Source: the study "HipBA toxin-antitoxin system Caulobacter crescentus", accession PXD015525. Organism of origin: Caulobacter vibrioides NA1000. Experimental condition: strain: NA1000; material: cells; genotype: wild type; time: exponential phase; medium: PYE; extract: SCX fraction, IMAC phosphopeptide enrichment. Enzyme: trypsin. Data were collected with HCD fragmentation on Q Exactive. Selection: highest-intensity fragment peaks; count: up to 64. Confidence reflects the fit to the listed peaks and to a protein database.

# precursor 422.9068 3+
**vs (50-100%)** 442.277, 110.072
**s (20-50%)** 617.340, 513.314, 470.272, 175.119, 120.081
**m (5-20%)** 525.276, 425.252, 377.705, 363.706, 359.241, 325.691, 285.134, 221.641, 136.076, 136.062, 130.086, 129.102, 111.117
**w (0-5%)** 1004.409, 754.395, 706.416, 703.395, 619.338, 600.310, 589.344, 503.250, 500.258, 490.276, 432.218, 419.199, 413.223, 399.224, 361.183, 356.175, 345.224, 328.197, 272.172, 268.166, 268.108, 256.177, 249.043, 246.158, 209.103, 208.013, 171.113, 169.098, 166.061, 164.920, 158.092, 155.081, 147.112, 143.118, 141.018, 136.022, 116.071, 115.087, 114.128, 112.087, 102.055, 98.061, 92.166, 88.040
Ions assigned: 175.119 is y1, 345.224 is y3, 442.277 is y4, 221.641 is y4++, 513.314 is y5, 325.691 is y6++, 399.224 is y7++, 256.177 is b2, 470.272 is b4, 617.340 is b5, 754.395 is b6, 377.705 is b6++, 413.223 is b7++, 158.092 is y1-NH3, 328.197 is y3-NH3, 425.252 is y4-NH3, 120.081 is b2-NH3++, 600.310 is b5-NH3, 589.344 is a5, 143.118 is int. GL-CO, 155.081 is int. PG, 169.098 is int. AP, 171.113 is int. GL, 209.103 is int. HA, 268.166 is int. PGL, 285.134 is int. FH, 88.040 is Imm-D, 110.072 is Imm-H, 112.087 is Imm-R-NH3
Shortlist:
#1 RVVDFHAPGLR (confidence 99%)
Mods: none; Chemical formula: C57H91N19O14; Monoisotopic mass: 1265.6993 Da; Mass error: -0.6 ppm; Share of listed intensity explained: 75%; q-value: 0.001; Source protein: Sulfotransferase family protein (CCNA_01156, A0A0H3C5R1); Order taken from the database: R1-V2, V3-D4, G9-L10